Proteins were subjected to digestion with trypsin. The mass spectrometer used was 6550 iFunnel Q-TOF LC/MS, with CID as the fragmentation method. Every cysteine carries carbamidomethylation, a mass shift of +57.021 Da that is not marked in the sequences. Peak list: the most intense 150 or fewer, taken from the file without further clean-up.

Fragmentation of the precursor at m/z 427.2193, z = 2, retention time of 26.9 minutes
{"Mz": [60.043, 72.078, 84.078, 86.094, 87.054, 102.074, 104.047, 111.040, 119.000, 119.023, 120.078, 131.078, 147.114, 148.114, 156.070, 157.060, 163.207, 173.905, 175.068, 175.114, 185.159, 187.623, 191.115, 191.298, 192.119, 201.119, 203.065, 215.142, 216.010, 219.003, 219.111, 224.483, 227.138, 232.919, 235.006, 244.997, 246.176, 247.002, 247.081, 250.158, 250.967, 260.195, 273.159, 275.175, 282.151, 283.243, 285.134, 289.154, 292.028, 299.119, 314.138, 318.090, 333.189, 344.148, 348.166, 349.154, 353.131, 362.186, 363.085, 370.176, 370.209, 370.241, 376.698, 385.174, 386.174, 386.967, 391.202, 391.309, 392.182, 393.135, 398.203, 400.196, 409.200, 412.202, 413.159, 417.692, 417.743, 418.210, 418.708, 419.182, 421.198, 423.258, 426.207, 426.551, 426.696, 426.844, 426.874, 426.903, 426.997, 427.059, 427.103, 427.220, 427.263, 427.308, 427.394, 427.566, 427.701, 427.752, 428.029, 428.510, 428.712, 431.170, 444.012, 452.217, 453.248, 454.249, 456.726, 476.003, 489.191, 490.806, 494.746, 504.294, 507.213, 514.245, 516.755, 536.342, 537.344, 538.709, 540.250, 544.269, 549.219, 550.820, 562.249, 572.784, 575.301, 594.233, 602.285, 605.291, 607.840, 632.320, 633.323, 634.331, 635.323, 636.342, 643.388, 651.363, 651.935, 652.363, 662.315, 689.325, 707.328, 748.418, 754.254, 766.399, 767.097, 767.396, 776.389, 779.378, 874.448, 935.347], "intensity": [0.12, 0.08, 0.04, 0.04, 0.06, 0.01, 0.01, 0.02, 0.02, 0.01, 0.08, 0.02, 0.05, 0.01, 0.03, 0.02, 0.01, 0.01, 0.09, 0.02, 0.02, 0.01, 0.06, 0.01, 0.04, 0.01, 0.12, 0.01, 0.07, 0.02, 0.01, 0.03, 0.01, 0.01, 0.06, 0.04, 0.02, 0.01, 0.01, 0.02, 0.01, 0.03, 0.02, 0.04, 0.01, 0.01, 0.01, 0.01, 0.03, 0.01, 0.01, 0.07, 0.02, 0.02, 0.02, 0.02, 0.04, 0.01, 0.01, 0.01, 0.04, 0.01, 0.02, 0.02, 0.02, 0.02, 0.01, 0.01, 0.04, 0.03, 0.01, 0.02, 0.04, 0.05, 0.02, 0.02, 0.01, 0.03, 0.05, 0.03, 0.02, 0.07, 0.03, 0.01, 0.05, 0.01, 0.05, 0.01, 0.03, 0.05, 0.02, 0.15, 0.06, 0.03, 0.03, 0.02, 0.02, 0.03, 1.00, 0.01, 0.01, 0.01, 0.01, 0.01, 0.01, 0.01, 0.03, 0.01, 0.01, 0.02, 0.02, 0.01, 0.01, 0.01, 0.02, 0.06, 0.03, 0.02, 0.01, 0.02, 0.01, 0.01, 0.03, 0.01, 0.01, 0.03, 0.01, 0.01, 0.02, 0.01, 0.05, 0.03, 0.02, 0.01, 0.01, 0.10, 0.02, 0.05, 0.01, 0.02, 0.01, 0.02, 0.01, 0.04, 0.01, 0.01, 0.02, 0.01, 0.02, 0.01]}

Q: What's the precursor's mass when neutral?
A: 852.424 Da. Working: subtract the proton mass 1.00728 from the m/z, then multiply by 2.

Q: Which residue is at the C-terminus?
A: Residue: lysine (K).

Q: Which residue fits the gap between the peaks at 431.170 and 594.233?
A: Subtraction gives 163.063, which matches the residue mass of tyrosine (Y) (163.063).

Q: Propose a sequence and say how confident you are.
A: SDDIYLK
Estimated confidence: firm, 99%

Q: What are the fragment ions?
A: 60.043 a1; 86.094 immonium L/I; 147.114 y1; 175.068 a2; 203.065 b2; 260.195 y2; 318.090 b3; 392.182 internal-DIY; 413.159 b4-H2O; 418.210 parent-H2O++; 418.708 parent-NH3++; 423.258 y3; 427.220 parent++; 431.170 b4; 536.342 y4; 537.344 y4 iso1; 594.233 b5; 651.363 y5; 652.363 y5 iso1; 689.325 b6-H2O; 707.328 b6; 766.399 y6; 767.396 y6 iso1

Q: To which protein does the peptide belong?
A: 60S ribosomal protein L18-2 (L484_001132, W9RVZ7, Morus notabilis), residues 43 to 49; it is shared, with other genes numbering 2.